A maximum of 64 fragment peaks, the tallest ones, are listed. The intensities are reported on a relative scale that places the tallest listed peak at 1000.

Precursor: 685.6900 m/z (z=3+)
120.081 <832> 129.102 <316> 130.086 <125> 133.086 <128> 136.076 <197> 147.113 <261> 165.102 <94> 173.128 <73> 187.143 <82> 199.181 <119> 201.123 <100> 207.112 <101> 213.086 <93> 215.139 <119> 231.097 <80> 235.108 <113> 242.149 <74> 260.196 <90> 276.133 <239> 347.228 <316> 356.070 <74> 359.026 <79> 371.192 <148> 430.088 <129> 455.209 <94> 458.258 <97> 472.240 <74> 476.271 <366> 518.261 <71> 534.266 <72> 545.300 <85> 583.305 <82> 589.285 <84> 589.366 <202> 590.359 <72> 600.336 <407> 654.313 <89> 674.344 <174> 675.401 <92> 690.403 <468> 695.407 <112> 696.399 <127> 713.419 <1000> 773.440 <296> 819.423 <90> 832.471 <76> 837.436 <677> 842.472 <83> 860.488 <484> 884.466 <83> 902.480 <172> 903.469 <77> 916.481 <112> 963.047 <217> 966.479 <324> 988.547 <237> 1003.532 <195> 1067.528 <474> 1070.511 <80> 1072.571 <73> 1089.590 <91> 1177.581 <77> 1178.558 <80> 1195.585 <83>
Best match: KTLQEIFQTEM(ox)TIESIK
Chance of being right: 90%
PTMs: oxidation on M11; Calculated mass: 2054.0606 Da; Precursor mass error: -6.0 ppm; Explained intensity: 79%; Bonds covered: 11 of 16; Protein: Tektin-3 (TEKT3, Q9BXF9); Position in protein: 367-383; Stretches of unproven order: K1-E5, T12-I13
Fragment assignments:
120.081 <832>[imm F] 129.102 <316>[y1-H2O] 130.086 <125>[y1-NH3] 133.086 <128>[n/a] 136.076 <197>[n/a] 147.113 <261>[y1] 165.102 <94>[n/a] 173.128 <73>[internal-SI-CO] 187.143 <82>[internal-TL-CO] 199.181 <119>[n/a] 201.123 <100>[internal-SI] 207.112 <101>[n/a] 213.086 <93>[internal-TE-H2O] 215.139 <119>[internal-TL] 231.097 <80>[internal-TE] 235.108 <113>[n/a] 242.149 <74>[internal-LQ] 260.196 <90>[y2] 276.133 <239>[internal-FQ] 347.228 <316>[y3] 356.070 <74>[n/a] 359.026 <79>[n/a] 371.192 <148>[internal-LQE] 430.088 <129>[n/a] 455.209 <94>[n/a] 458.258 <97>[y4-H2O] 472.240 <74>[internal-TLQE] 476.271 <366>[y4] 518.261 <71>[internal-QEIF] 534.266 <72>[y9 2+] 545.300 <85>[b9 2+] 583.305 <82>[b5-NH3] 589.285 <84>[n/a] 589.366 <202>[n/a] 590.359 <72>[n/a] 600.336 <407>[b5] 654.313 <89>[n/a] 674.344 <174>[n/a] 675.401 <92>[n/a] 690.403 <468>[y6] 695.407 <112>[b6-H2O] 696.399 <127>[b6-NH3] 713.419 <1000>[b6] 773.440 <296>[y7-CH4SO] 819.423 <90>[y7-H2O] 832.471 <76>[n/a] 837.436 <677>[y7] 842.472 <83>[b7-H2O] 860.488 <484>[b7] 884.466 <83>[n/a] 902.480 <172>[y8-CH4SO] 903.469 <77>[n/a] 916.481 <112>[n/a] 963.047 <217>[n/a] 966.479 <324>[y8] 988.547 <237>[b8] 1003.532 <195>[y9-CH4SO] 1067.528 <474>[y9] 1070.511 <80>[n/a] 1072.571 <73>[b9-NH3] 1089.590 <91>[b9] 1177.581 <77>[y10-H2O] 1178.558 <80>[y10-NH3] 1195.585 <83>[y10]

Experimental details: This one is from Homo sapiens. Fragmentation technique: HCD.